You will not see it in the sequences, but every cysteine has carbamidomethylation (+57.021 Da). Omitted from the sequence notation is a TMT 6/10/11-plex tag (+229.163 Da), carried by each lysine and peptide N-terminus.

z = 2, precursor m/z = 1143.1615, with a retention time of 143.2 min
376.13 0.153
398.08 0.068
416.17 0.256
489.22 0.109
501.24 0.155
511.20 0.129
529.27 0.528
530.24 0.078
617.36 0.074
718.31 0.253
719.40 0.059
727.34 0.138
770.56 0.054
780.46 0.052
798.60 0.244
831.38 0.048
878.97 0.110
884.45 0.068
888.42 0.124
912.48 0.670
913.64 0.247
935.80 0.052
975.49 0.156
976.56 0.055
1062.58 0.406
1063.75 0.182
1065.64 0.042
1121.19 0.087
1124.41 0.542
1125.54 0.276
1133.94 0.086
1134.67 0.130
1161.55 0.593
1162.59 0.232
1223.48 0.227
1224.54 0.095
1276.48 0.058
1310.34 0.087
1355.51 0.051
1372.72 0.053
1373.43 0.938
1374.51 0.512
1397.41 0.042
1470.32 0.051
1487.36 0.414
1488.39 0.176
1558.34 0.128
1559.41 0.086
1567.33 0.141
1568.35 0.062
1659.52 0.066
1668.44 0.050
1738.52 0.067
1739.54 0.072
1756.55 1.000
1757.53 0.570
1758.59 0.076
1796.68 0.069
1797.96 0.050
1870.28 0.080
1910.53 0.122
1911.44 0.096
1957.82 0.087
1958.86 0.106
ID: VSLPTANPDVSSGITQIK (prob. 99%)
Theoretical neutral mass: 2284.3044 Da | Residues whose order the peaks leave open: V1-S2, P4-T5
Interpreted peaks:
1756.55  y15
1373.43  y11
912.48  b7
1161.55  y9
1757.53  y15+i
1124.41  b9
529.27  b3
1374.51  y11+i
1487.36  y12
1062.58  y8
1125.54  b9+i
416.17  b2
718.31  y4
913.64  b7+i
798.60  b6
1162.59  y9+i
1223.48  b10
1063.75  y8+i
1488.39  y12+i
975.49  y7
501.24  a3
376.13  y1
727.34  b5
511.20  b3-H2O
888.42  y6
878.97  y15(2+)
489.22  y2
1224.54  b10+i
1310.34  b11
1133.94  parent-H2O(2+)
530.24  b3+i
617.36  y3
1796.68  b16
398.08  b2-H2O
884.45  a7
719.40  y4+i
1276.48  y10
976.56  y7+i
770.56  a6
780.46  b6-H2O
1355.51  y11-H2O
831.38  y5
1397.41  b12

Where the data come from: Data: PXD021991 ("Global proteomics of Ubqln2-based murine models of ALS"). The study covers Homo sapiens and Mus musculus. Recorded for this sample: material: hippocampus; tmt channels: Ubqln2 knockout and wild type littermates mixed; method: TMT10-plex SPS-MS3, Orbitrap Fusion; fraction: 12. Proteins were cut into peptides with trypsin. Fragmented by CID. Expect fragment mass errors of up to 0.5 m/z.